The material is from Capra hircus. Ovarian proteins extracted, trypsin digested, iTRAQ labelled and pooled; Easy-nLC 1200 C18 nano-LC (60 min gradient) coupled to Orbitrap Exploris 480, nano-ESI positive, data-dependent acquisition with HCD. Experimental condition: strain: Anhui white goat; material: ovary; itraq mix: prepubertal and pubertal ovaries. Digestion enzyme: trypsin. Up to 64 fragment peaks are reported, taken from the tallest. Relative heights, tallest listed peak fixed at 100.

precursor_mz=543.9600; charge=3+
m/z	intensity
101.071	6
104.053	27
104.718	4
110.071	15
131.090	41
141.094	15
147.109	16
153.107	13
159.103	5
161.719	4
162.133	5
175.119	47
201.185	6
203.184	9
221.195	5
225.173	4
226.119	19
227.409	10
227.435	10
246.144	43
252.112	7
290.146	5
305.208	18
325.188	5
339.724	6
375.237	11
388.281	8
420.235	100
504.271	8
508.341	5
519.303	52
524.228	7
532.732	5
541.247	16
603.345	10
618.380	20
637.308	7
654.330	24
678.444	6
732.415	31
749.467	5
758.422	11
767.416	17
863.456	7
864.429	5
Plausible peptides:
#1 (+304.21)-DVVNMLLNHDR (99%)
Mods: an iTRAQ 8-plex tag on the N-terminus
Elemental formula: C62[13C]7H116N21[15N]O21S
Theoretical neutral mass: 1628.8611 Da
Share of listed intensity explained: 53%
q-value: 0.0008
Marked peaks:
  175.119 y_1
  290.146 y_2
  541.247 y_4
  654.330 y_5
  767.416 y_6
  420.235 b_1
  519.303 b_2
  618.380 b_3
  732.415 b_4
  863.456 b_5
  524.228 y_4-17
  637.308 y_5-17
  104.053 imm(M)
  110.071 imm(H)